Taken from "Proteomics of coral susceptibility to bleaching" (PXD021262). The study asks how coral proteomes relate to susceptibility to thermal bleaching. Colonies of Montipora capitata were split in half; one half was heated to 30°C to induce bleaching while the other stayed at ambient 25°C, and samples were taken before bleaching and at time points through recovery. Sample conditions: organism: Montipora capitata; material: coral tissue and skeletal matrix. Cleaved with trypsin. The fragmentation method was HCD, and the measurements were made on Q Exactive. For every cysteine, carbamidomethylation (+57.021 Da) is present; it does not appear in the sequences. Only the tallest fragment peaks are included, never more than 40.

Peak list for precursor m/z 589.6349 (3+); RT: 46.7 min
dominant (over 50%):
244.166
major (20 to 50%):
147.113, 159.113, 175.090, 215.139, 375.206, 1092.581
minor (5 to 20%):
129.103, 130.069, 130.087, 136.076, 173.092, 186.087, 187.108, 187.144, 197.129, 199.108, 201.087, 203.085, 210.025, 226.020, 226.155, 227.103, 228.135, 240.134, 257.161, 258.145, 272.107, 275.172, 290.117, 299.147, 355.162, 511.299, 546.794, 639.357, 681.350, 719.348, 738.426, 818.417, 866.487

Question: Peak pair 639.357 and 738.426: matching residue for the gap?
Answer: Subtraction gives 99.069, which matches the residue mass of valine (V) (99.068).

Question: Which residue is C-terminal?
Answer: The residue is lysine (K).

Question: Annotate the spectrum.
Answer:
m/z 147.11: y1
m/z 275.17: y2
m/z 511.30: y4
m/z 639.36: y5
m/z 738.43: y6
m/z 866.49: y7
m/z 1092.58: y9
m/z 546.79: y9 2+
m/z 203.09: b2
m/z 290.12: b3
m/z 129.10: y1-H2O
m/z 130.09: y1-NH3
m/z 257.16: y2-H2O
m/z 258.15: y2-NH3
m/z 681.35: y12-NH3 2+
m/z 272.11: b3-H2O
m/z 175.09: a2
m/z 355.16: PEQ internal
m/z 719.35: PEQVQH internal

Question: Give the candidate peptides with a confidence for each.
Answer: MASVQGTPEQVQHVQK - 0.99

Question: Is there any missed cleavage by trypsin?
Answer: No missed sites.

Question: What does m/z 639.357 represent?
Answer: It is y5 at m/z 639.357: the last 5 residues (QHVQK), charge 1+.

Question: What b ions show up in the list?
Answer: b2 and b3.

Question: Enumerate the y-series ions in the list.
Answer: y1, y2, y4, y5, y6, y7 and y9.